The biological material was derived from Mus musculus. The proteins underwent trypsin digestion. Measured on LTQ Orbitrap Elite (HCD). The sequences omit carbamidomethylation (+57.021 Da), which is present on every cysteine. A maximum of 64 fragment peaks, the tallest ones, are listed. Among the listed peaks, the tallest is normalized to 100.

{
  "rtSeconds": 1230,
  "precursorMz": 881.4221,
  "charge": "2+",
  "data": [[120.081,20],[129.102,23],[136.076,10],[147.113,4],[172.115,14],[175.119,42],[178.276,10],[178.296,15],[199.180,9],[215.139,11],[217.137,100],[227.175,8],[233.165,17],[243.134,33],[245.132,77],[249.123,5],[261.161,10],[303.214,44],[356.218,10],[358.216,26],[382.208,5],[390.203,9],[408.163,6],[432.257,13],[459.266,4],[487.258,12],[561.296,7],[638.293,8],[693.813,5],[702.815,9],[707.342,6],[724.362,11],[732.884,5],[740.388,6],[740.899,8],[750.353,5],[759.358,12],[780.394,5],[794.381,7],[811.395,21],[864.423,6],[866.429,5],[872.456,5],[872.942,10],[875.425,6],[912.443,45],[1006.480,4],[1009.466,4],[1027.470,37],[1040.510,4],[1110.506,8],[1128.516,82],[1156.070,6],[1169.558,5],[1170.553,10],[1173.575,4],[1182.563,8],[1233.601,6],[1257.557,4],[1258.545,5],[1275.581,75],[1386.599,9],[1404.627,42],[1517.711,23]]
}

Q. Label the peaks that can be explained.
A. [(175.119, "y1 +R"), (303.214, "y2 +K"), (432.257, "y3 +E"), (561.296, "y4 +E"), (724.362, "y5 +Y"), (811.395, "y6 +S"), (912.443, "y7 +T"), (1027.470, "y8 +D"), (1128.516, "y9 +T"), (1275.581, "y10 +F"), (638.293, "y10++"), (1404.627, "y11 +E"), (702.815, "y11++"), (1517.711, "y12 +L"), (759.358, "y12++"), (245.132, "b2 +ML"), (358.216, "b3 +L"), (487.258, "b4 +E"), (707.342, "y5-NH3"), (1009.466, "y8-H2O"), (1110.506, "y9-H2O"), (693.813, "y11-H2O++"), (750.353, "y12-H2O++"), (217.137, "a2"), (459.266, "a4"), (199.180, "int LL-CO"), (215.139, "int LE-CO"), (227.175, "int LL"), (243.134, "int LE"), (249.123, "int FT"), (356.218, "int LLE"), (390.203, "int LEF"), (120.081, "immonium F"), (136.076, "immonium Y")]

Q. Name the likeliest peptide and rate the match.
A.
1. MLLEFTDTSYEEKR, near certain

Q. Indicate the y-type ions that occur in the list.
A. y1, y2, y3, y4, y5, y6, y7, y8, y9, y10, y11 and y12.

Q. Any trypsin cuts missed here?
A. 1 altogether: after K13.

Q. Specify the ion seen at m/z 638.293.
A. It is y10++ at m/z 638.293: the last 10 residues (FTDTSYEEKR), charge 2+.